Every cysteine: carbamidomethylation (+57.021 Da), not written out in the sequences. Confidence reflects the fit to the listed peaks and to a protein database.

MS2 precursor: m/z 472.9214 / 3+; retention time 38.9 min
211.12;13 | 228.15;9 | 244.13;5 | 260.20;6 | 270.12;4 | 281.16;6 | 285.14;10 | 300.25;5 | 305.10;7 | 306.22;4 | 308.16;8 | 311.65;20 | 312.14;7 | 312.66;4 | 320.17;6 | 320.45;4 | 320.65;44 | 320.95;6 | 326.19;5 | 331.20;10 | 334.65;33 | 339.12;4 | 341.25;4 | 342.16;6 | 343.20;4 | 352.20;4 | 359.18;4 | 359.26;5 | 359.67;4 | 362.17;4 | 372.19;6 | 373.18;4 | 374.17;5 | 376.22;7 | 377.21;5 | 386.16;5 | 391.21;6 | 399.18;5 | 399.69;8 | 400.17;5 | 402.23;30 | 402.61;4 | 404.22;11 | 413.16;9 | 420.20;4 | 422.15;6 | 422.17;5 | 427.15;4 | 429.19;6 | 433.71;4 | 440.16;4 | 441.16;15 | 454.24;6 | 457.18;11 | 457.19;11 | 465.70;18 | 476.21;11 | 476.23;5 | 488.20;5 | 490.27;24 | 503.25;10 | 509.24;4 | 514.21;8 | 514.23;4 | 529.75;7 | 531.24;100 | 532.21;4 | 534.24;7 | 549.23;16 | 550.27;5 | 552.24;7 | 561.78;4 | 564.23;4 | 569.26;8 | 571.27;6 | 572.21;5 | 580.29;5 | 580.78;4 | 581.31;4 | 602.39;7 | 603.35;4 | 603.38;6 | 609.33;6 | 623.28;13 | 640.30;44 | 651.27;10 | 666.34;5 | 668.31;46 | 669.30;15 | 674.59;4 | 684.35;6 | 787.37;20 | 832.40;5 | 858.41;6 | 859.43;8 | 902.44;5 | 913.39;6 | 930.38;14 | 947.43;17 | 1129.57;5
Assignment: ARMDGHFDKVLK
Match confidence: 99%
Mods: none; Calculated monoisotopic mass: 1415.7344 Da; Mass error: +5.7 ppm; Matched intensity: 41%; Cleavages seen: 7 of 11; Neutral mass: 1415.742 Da; Order not fixed by the main ion series: A1-R2, D4-G5, V10-K12
Peaks accounted for: y3 = 359.26 | y5 = 602.39 | b2 = 228.15 | b3 = 359.18 | b5 = 531.24 | b6 = 668.31 | b6(2+) = 334.65 | b8 = 930.38 | b8(2+) = 465.70 | b9(2+) = 529.75 | y3-H2O = 341.25 | b2-NH3 = 211.12 | b3-NH3 = 342.16 | b4-NH3 = 457.18 | b5-NH3 = 514.21 | b6-NH3 = 651.27 | b7-H2O(2+) = 399.18 | a3 = 331.20 | a6 = 640.30 | internal MDGH = 441.16 | internal FDKV = 490.27

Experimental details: enzyme=trypsin.